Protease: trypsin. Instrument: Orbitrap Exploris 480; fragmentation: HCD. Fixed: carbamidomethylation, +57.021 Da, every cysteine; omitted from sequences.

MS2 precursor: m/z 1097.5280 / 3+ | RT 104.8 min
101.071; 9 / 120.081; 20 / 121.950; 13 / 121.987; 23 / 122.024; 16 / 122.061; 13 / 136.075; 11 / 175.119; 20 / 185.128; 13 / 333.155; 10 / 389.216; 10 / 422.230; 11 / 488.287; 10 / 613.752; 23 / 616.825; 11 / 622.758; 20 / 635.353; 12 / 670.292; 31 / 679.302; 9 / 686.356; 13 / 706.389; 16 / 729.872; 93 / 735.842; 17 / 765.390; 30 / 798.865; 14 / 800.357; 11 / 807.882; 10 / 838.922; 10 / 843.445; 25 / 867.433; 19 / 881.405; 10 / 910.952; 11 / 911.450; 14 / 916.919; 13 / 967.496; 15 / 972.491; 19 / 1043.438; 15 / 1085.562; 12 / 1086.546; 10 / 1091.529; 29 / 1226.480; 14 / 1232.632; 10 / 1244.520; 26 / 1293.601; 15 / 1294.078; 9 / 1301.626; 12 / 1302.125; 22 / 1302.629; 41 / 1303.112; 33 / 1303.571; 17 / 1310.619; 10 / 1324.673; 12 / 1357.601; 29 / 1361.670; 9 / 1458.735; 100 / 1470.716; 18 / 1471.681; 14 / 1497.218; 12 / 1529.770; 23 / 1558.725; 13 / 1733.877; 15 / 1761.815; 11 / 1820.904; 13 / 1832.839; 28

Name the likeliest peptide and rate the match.
RQQEEENEGGSILSGFAPEFLEHAFVVDR (secure, 99%)

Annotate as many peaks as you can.
101.071 → Q immonium
120.081 → F immonium
175.119 → y1
389.216 → y3
422.230 → y7(2+)
488.287 → y4
613.752 → b11-H2O(2+)
616.825 → y10(2+)
622.758 → b11(2+)
635.353 → y5
670.292 → b12-H2O(2+)
679.302 → b12(2+)
706.389 → y6
729.872 → y12(2+)
735.842 → b13(2+)
765.390 → y13(2+)
798.865 → b15-H2O(2+)
800.357 → b6
807.882 → b15(2+)
838.922 → y14(2+)
843.445 → y7
867.433 → y15(2+)
881.405 → b16(2+)
910.952 → y16(2+)
911.450 → y16(2+) 13C
916.919 → b17(2+)
967.496 → y17(2+)
972.491 → y8
1043.438 → b8
1085.562 → y9
1091.529 → p-H2O(3+)
1226.480 → b11-H2O
1232.632 → y10
1244.520 → b11
1301.626 → y24-H2O(2+)
1302.125 → y24-NH3(2+)
1302.629 → y24-NH3(2+) 13C
1310.619 → y24(2+)
1357.601 → b12
1361.670 → y11
1458.735 → y12
1529.770 → y13
1558.725 → b28(2+)
1733.877 → y15
1761.815 → b16
1820.904 → y16
1832.839 → b17

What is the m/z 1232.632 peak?
The ion y10 gives the peak at m/z 1232.632; it corresponds to the last 10 residues (FLEHAFVVDR), charge 1+.